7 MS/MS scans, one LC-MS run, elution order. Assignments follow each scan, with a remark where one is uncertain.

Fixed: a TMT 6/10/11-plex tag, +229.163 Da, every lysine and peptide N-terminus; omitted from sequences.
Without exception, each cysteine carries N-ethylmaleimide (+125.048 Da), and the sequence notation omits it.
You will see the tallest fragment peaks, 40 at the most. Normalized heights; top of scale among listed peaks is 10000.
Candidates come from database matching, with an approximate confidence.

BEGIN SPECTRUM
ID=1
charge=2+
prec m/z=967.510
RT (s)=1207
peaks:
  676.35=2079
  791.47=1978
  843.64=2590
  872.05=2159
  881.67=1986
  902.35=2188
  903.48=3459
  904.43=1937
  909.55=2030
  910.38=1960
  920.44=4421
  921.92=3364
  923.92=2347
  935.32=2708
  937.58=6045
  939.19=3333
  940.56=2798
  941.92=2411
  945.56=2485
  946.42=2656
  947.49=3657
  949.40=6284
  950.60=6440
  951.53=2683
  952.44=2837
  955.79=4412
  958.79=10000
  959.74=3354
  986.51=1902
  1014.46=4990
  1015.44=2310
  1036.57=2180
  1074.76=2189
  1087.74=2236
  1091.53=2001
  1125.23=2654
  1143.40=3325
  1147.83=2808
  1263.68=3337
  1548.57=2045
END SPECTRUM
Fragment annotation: 1263.68 y(13); 1036.57 b(10); 1091.53 y(11)-H2O; 958.79 precursor-H2O(2+)
Proposed sequence: QAGGGAGPPNPSLNGSAPR
ID confidence: 0.60
Not ruled out: anything else, 0.40
Measured neutral mass: 1933.005 Da

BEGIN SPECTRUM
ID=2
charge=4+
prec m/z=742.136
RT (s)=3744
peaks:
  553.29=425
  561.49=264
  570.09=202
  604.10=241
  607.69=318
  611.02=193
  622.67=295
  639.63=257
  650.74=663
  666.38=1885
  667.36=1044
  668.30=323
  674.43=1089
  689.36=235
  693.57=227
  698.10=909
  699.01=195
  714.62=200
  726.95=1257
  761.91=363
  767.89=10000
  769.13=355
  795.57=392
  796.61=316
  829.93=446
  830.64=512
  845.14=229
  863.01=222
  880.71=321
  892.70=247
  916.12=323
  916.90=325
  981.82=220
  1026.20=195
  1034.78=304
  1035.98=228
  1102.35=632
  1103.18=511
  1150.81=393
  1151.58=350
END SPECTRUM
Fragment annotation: 916.12 y(13)(2+); 1150.81 y(18)(2+); 553.29 b(3) +DAH; 666.38 b(4) +L; 667.36 b(4) M+1
Proposed sequence: DAHLPPGSMAAVGLSWEECKQR
ID confidence: 0.90
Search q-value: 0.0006
Source protein: Fatty acid synthase (Fasn, P19096)
Measured neutral mass: 2964.515 Da

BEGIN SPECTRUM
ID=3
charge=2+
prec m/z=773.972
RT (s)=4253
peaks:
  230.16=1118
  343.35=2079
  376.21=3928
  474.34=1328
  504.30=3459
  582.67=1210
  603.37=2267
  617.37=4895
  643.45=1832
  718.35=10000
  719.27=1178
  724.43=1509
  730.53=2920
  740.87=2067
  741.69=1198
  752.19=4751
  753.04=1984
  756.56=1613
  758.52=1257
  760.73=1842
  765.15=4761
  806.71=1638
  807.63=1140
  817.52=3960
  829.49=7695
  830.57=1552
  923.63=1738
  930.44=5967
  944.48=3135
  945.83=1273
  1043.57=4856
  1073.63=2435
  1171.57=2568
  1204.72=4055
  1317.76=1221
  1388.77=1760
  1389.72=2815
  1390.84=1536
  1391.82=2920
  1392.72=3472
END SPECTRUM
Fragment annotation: 376.21 y(1) +K; 504.30 y(2) +Q; 617.37 y(3) +I; 730.53 y(4) +L; 829.49 y(5) +V; 944.48 y(6) +D; 1073.63 y(7) +E; 1204.72 y(8) +M; 343.35 b(1) +L; 474.34 b(2) +M; 603.37 b(3) +E; 718.35 b(4) +D; 817.52 b(5) +V; 930.44 b(6) +L; 1043.57 b(7) +I; 1171.57 b(8) +Q; 765.15 precursor-H2O(2+); 719.27 b(4) M+1; 830.57 y(5) M+1
Proposed sequence: LMEDVLIQK
ID confidence: 0.99
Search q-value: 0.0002
Source protein: Inactive glycosyltransferase 25 family member 3 (Cercam, A3KGW5)
Measured neutral mass: 1545.929 Da

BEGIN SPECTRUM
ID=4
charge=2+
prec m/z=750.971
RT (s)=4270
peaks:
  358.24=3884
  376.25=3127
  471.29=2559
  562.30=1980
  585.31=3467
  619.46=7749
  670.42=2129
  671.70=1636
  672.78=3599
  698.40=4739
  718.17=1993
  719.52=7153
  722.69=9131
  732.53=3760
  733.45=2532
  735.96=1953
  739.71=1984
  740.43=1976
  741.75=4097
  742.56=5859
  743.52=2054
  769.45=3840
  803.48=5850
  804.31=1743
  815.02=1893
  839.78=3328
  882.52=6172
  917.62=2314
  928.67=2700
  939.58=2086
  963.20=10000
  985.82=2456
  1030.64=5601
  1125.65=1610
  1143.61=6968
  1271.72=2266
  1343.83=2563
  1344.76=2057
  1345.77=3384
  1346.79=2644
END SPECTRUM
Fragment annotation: 376.25 y(1) +K; 562.30 y(2) +W; 619.46 y(3) +G; 732.53 y(4) +L; 803.48 y(5) +A; 1030.64 y(7) +NI; 1143.61 y(8) +I; 358.24 b(1) +Q; 471.29 b(2) +I; 585.31 b(3) +N; 698.40 b(4) +I; 769.45 b(5) +A; 882.52 b(6) +L; 939.58 b(7) +G; 1125.65 b(8) +W; 670.42 a(4); 741.75 precursor-H2O(2+); 804.31 y(5) M+1
Proposed sequence: QINIALGWK
ID confidence: 0.99
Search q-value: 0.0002
Source protein: tRNA methyltransferase 10 homolog C (Trmt10c, Q3UFY8)
Measured neutral mass: 1499.927 Da

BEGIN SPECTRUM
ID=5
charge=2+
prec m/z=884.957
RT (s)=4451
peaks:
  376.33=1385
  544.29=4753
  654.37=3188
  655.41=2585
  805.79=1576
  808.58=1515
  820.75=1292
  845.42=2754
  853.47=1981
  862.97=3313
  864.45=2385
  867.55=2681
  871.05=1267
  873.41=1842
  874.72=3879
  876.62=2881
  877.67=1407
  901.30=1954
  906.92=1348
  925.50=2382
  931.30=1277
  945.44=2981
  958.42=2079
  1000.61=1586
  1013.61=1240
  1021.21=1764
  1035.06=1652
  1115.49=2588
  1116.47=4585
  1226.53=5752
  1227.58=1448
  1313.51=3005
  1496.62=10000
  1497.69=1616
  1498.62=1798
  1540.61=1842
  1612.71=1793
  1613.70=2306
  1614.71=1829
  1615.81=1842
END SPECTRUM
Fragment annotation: 376.33 y(1) +K; 654.37 y(3) +MF; 544.29 b(3) +NIS; 901.30 b(5) +CE; 1000.61 b(6) +V; 1115.49 b(7) +D; 873.41 a(5)
Proposed sequence: NISCEVDMFK
ID confidence: 0.90
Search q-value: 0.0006
Source protein: Polyribonucleotide nucleotidyltransferase 1, mitochondrial (Pnpt1, Q8K1R3)
Measured neutral mass: 1767.899 Da

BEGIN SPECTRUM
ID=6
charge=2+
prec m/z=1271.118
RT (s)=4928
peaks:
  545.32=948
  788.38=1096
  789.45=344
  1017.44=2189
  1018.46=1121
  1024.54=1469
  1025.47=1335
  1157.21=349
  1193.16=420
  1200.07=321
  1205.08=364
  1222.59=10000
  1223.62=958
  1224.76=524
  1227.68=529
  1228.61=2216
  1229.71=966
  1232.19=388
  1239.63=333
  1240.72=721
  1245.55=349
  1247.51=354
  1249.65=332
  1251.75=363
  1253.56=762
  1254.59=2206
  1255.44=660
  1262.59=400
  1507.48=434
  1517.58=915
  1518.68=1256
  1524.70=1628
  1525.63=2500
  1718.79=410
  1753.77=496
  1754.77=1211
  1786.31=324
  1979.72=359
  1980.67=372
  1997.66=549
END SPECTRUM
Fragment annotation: 1024.54 y(8); 1253.56 y(10) +ND; 1524.70 y(13) +GTL; 1753.77 y(15) +ND; 545.32 b(3) +ISD; 788.38 b(5) +QD; 1017.44 b(7) +ND; 1517.58 b(12); 1979.72 y(17)-NH3; 789.45 b(5) M+1; 1018.46 b(7) M+1; 1980.67 y(17)-NH3 M+1
Proposed sequence: ISDQDNDGTLNDAELNFFQR
ID confidence: 0.90
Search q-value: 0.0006
Source protein: Mitochondrial Rho GTPase 1 (Rhot1, Q8BG51)
Measured neutral mass: 2540.221 Da

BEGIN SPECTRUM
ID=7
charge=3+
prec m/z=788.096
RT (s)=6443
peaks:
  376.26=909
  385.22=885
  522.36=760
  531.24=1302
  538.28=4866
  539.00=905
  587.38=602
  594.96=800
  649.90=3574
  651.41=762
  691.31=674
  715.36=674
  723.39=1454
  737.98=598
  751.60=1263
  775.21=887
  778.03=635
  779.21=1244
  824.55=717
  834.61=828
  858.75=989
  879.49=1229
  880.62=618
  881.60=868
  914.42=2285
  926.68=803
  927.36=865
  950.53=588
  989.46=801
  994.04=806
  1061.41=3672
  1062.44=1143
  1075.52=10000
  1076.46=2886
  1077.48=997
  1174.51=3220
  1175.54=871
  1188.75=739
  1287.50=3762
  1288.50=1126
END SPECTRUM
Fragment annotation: 385.22 y(3) +PIR; 522.36 y(4) +H; 751.60 y(6) +TQ; 376.26 y(6)(2+); 879.49 y(7) +Q; 1075.52 y(9) +PV; 538.28 y(9)(2+); 1188.75 y(10) +I; 594.96 y(10)(2+); 651.41 y(11)(2+) +L; 914.42 b(5); 1061.41 b(6) +F; 531.24 b(6)(2+); 1174.51 b(7) +L; 1287.50 b(8) +I; 989.46 b(14)(2+); 880.62 y(7) M+1; 1062.44 b(6) M+1; 1076.46 y(9) M+1; 1175.54 b(7) M+1; 1288.50 b(8) M+1
Proposed sequence: MIPCDFLIPVQTQHPIR
ID confidence: 0.99
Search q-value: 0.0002
Measured neutral mass: 2361.266 Da

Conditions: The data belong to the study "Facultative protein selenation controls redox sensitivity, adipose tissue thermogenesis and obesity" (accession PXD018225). The sample originates from Mus musculus. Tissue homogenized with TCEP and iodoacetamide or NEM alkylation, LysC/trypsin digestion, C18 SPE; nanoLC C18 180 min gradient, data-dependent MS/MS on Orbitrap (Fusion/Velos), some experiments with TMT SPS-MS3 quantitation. Protease for the digest: trypsin. Mass spectrometer: LTQ Orbitrap Velos. Fragmentation method: CID. Fragment m/z values are accurate only to about 0.5.